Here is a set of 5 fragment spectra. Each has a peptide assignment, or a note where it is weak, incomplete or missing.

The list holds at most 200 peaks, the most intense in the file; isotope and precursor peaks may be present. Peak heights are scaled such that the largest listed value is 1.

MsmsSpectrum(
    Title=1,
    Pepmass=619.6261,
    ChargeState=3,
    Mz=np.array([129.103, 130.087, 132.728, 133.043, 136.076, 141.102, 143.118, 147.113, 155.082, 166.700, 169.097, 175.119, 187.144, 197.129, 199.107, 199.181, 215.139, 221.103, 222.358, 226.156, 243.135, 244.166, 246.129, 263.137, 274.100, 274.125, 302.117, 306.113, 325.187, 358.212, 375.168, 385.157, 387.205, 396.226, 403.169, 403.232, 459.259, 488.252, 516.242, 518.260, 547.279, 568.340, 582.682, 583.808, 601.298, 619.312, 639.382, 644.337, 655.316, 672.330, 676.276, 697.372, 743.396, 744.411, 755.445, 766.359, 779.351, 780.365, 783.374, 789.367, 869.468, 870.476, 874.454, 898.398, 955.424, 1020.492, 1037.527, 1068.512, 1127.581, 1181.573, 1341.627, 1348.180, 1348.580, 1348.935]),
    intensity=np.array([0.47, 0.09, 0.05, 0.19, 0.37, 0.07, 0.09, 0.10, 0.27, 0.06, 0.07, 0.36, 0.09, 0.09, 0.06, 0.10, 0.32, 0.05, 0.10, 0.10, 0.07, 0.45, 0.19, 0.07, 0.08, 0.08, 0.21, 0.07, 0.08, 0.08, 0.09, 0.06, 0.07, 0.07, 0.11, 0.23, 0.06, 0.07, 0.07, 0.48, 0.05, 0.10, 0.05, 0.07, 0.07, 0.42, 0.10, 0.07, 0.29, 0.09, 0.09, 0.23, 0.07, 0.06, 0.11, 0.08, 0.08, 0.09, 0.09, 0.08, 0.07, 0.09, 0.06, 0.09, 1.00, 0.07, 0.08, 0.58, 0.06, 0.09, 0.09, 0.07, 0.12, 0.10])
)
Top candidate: PGM[Oxidation]TLC[Carbamidomethyl]ILGDQHDIDR
ID confidence: secure
Molecular formula: C76H125N23O27S2
Theoretical neutral mass: 1855.8557 Da
Backbone bonds with an ion: 13 of 15
Protein match: Ribosomal protein (BJF96_g1783, A0A2J8DSQ3)
Organism: Verticillium dahliae
Residues whose order the peaks leave open: P1-G2, I14-D15
Explained peaks:
133.04  immonium C(cam)
155.08  b2
175.12  y1
187.14  TL-CO internal
197.13  TL-H2O internal
215.14  TL internal
274.13  a3
302.12  b3
306.11  GM[Oxidation]T internal
375.17  a4
385.16  b4-H2O
387.21  LC[Carbamidomethyl]I internal
403.17  b4
403.23  y3
488.25  a5
516.24  b5
518.26  y4
655.32  y5
676.28  b6
766.36  y6-NH3
783.37  y6
789.37  b7
898.40  y7
955.42  y8
1068.51  y9
1341.63  y11

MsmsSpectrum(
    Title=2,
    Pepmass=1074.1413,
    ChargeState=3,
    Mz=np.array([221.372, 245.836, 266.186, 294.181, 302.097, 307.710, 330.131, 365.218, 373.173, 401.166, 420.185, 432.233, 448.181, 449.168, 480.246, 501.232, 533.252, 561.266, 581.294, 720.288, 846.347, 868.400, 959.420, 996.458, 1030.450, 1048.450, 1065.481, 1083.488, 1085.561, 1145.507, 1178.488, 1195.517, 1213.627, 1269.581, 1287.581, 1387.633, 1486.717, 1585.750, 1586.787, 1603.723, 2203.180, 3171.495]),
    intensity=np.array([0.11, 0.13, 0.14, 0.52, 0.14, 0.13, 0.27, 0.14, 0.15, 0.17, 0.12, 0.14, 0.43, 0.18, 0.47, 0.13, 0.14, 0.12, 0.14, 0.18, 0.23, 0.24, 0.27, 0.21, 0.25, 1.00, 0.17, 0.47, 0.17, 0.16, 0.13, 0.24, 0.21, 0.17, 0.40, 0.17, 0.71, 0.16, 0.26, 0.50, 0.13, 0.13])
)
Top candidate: VDDAFGDTNLFC[Carbamidomethyl]TC[Carbamidomethyl]PPVADTTGEQSFGVQA with an M+1 precursor
ID confidence: uncertain
Explained peaks:
294.18  PPV internal
302.10  DDA internal
330.13  b3
365.22  PPVA internal
373.17  a4
401.17  b4
420.19  QSFG internal
449.17  DDAF internal
480.25  PPVAD internal
581.29  PPVADT internal
720.29  b7
1030.45  b10-H2O
1048.45  b10
1178.49  b11-NH3
1195.52  b11
1585.75  y16-H2O

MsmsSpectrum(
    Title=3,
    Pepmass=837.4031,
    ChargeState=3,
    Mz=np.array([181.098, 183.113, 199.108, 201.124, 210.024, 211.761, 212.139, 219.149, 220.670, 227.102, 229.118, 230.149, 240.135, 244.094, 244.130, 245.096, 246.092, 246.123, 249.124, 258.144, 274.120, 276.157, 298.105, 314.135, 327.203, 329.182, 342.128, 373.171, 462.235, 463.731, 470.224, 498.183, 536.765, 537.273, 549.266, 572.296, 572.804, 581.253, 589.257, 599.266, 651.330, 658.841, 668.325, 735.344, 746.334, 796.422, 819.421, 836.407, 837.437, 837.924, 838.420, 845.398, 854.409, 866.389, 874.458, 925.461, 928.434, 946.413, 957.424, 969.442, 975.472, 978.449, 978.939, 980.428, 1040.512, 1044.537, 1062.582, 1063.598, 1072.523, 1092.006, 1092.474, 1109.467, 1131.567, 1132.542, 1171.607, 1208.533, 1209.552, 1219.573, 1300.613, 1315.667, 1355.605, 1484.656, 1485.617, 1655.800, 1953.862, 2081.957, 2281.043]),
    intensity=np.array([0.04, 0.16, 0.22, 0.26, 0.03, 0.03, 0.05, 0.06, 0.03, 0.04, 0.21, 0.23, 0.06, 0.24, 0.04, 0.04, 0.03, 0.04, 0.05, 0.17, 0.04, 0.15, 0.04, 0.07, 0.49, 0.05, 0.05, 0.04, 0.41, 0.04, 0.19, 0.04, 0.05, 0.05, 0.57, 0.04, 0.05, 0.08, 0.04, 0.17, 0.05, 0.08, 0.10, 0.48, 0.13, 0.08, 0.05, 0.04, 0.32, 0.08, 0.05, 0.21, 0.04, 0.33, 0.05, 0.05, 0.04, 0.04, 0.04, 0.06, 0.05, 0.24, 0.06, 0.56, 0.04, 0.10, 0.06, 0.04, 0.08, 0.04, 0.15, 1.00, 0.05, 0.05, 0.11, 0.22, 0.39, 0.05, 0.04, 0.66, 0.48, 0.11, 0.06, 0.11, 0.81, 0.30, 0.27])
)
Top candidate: LDPTKPEDKEFVENMWSWEK with an M+2 precursor
ID confidence: secure
Molecular formula: C114H166N26O36S
Theoretical neutral mass: 2507.1679 Da
Backbone bonds with an ion: 14 of 19
Protein match: Elongation factor 1-gamma (BJF96_g5925, A0A2J8CL00)
Organism: Verticillium dahliae
Residues whose order the peaks leave open: L1-D2, P6-K9, E19-K20
Explained peaks:
181.10  PT-H2O internal
199.11  PT internal
201.12  a2
212.14  TK-H2O internal
227.10  PE internal
229.12  b2
230.15  TK internal
244.09  EN internal
244.13  DK internal
245.10  EN internal isotope
246.09  NM internal
246.12  WS-CO internal
258.14  y2-H2O
274.12  WS internal
276.16  y2
314.14  DPT internal
327.20  PTK internal
342.13  PED internal
373.17  EDK internal
462.24  y3
470.22  KPED internal
549.27  y4
599.27  PEDKE internal
668.33  PTKPED internal
735.34  y5
746.33  PEDKEF internal
866.39  y6
980.43  y7
1092.01  y17++
1109.47  y8
1208.53  y9
1355.61  y10
1484.66  y11
1953.86  y15
2081.96  y16

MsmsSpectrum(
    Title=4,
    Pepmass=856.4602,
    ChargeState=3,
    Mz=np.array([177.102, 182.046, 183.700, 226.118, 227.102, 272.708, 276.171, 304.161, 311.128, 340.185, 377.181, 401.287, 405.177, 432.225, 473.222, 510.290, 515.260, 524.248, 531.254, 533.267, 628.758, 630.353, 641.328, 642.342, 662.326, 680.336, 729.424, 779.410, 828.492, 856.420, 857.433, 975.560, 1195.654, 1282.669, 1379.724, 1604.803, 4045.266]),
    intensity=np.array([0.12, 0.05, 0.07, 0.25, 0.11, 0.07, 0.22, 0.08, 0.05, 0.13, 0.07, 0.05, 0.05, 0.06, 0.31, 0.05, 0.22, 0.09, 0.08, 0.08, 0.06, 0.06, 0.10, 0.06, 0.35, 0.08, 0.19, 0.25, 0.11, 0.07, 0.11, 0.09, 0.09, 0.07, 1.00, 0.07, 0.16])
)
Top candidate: [Carbamidomethyl]-FVQTFVLAPQPSGYFVVNDILR
ID confidence: favoured
Explained peaks:
177.10  a1
226.12  PQ internal
276.17  a2
304.16  b2
377.18  QTF internal
401.29  y3
405.18  PSGY internal
432.23  b3
515.26  b4-H2O
533.27  b4
630.35  y5
662.33  b5-H2O
680.34  b5
729.42  y6
779.41  b6
828.49  y7
975.56  y8
1195.65  y10
1282.67  y11
1379.72  y12

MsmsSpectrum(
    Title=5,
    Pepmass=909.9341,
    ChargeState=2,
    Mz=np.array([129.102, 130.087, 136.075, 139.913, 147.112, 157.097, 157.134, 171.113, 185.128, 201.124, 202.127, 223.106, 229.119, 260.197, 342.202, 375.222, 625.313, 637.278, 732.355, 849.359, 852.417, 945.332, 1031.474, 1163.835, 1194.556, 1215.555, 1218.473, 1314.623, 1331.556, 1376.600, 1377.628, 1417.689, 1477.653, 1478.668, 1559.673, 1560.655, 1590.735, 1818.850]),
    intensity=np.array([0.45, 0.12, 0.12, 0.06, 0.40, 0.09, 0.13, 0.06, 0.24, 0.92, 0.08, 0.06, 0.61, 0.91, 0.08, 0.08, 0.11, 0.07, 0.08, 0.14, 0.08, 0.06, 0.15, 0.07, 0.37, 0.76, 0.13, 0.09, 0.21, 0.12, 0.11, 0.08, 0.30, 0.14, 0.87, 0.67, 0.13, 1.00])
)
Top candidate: DILTGDELISDSYDLK with a sodium ion in place of a proton (+21.982 Da); the site is not settled
ID confidence: probable
Protein match: Translationally-controlled tumor protein homolog (BJF96_g3168, A0A2J8C9B1)
Organism: Verticillium dahliae
Explained peaks:
129.10  y1-H2O
130.09  y1-NH3
136.08  immonium Y
147.11  y1
201.12  a2
202.13  a2 isotope
229.12  b2
260.20  y2
342.20  b3
375.22  y3
625.31  y5
849.36  y7
852.42  y15++
1194.56  b11
1376.60  y12
1477.65  y13
1478.67  y13 isotope
1559.67  b14
1590.74  y14
1818.85  precursor

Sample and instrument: The material is from Verticillium dahliae JR2. The study characterises the four velvet proteins of the plant-pathogenic fungus Verticillium dahliae (Vel1, Vel2, Vel3, Vos1) in development, secondary metabolism and tomato infection. For the proteomics part, GFP-tagged velvet proteins were affinity-purified from vegetative mycelium with GFP-Trap beads and compared with free GFP and wild-type controls to find interaction partners. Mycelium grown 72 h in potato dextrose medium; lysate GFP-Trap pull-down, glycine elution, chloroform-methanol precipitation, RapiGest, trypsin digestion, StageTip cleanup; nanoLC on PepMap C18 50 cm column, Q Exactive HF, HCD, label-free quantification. Peptides were produced with trypsin as the protease. Analysis was carried out on Q Exactive HF. Processing: isotope clusters collapsed and converted to charge 1; other peaks left as measured.